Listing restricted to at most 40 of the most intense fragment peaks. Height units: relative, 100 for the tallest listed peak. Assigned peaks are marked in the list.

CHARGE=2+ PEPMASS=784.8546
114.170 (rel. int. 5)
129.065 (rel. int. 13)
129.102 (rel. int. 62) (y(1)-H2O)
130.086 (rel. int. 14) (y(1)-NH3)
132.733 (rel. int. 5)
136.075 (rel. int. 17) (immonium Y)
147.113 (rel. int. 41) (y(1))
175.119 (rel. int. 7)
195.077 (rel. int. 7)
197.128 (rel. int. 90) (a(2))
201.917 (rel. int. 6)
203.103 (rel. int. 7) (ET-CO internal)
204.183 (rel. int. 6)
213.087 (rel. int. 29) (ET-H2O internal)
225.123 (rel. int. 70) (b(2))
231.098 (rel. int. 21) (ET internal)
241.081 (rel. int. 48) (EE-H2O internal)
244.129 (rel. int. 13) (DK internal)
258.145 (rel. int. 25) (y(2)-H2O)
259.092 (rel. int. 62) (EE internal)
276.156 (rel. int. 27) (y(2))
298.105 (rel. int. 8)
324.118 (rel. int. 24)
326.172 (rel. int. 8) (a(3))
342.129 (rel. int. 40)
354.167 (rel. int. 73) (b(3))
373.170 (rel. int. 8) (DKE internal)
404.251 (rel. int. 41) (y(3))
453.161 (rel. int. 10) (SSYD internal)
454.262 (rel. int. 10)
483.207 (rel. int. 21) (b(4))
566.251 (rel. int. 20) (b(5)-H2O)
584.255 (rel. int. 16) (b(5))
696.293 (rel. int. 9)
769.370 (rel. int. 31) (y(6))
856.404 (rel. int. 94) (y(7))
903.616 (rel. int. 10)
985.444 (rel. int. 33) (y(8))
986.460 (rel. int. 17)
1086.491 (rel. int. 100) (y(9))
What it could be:
  [Gln->pyro-Glu]-QIEETESSYDKEK - 0.99
PTMs: cyclisation to pyroglutamate on the N-terminus | Formula: C66H101N15O29 | Explained intensity: 85% | Bond coverage: 9 of 12

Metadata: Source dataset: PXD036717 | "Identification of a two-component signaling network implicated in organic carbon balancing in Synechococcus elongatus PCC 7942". The sample was obtained from Synechococcus elongatus PCC 7942 = FACHB-805. The proteins underwent trypsin digestion. MS instrument: Q Exactive. Fragments with a clear isotope pattern were recalculated as singly charged ions.